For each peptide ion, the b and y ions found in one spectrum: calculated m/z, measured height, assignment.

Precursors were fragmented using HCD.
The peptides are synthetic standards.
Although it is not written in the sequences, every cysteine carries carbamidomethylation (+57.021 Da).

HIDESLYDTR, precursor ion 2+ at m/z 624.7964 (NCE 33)
1111.527 [26] <y9>
998.443 [78] <y8>
883.416 [15] <y7>
754.373 [13] <y6>
695.336 [3] <b6>
667.341 [5] <y5>
582.252 [5] <b5>
554.257 [4] <y4>
495.220 [6] <b4>
391.194 [3] <y3>
366.177 [8] <b3>
348.172 [7] <b6^2>
276.167 [100] <y2>
251.150 [50] <b2>
175.119 [8] <y1>

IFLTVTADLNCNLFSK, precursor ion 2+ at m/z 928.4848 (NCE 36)
1482.726 [2] <y13>
1381.678 [4] <y12>
1282.610 [15] <y11>
1181.562 [12] <y10>
1110.525 [10] <y9>
995.498 [11] <y8>
882.414 [13] <y7>
768.371 [13] <y6>
608.340 [11] <y5>
494.297 [10] <y4>
475.292 [9] <b4>
381.213 [17] <y3>
374.244 [11] <b3>
261.160 [100] <b2>
234.145 [16] <y2>
147.113 [7] <y1>

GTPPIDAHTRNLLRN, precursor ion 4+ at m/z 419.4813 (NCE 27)
710.394 [35] <y12^2>
661.868 [14] <y11^2>
605.326 [19] <y10^2>
547.812 [9] <y9^2>
512.294 [3] <y8^2>
506.283 [100] <y13^3>
473.932 [58] <y12^3>
443.764 [8] <y7^2>
441.581 [2] <y11^3>
365.544 [17] <y9^3>
341.865 [3] <y8^3>
159.076 [13] <b2>
133.061 [1] <y1>

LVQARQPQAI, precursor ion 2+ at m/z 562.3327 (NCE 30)
992.564 [7] <b9>
921.526 [25] <b8>
911.506 [100] <y8>
783.447 [48] <y7>
712.410 [21] <y6>
696.415 [40] <b6>
568.357 [14] <b5>
556.309 [16] <y5>
505.791 [5] <y9^2>
496.785 [23] <b9^2>
461.267 [20] <b8^2>
456.257 [13] <y8^2>
428.250 [24] <y4>
348.711 [6] <b6^2>
341.218 [13] <b3>
213.160 [51] <b2>
203.139 [26] <y2>
132.102 [25] <y1>

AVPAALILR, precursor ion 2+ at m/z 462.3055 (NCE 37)
753.498 [48] <y7>
656.445 [100] <y6>
585.408 [89] <y5>
514.371 [23] <y4>
401.287 [16] <y3>
377.253 [17] <y7^2>
288.203 [7] <y2>
175.119 [20] <y1>
171.113 [9] <b2>

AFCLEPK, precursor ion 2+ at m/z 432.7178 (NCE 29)
793.391 [11] <y6>
646.323 [95] <y5>
486.292 [23] <y4>
397.199 [12] <y6^2>
379.143 [8] <b3>
373.208 [8] <y3>
323.665 [8] <y5^2>
244.166 [100] <y2>
219.113 [16] <b2>
147.113 [7] <y1>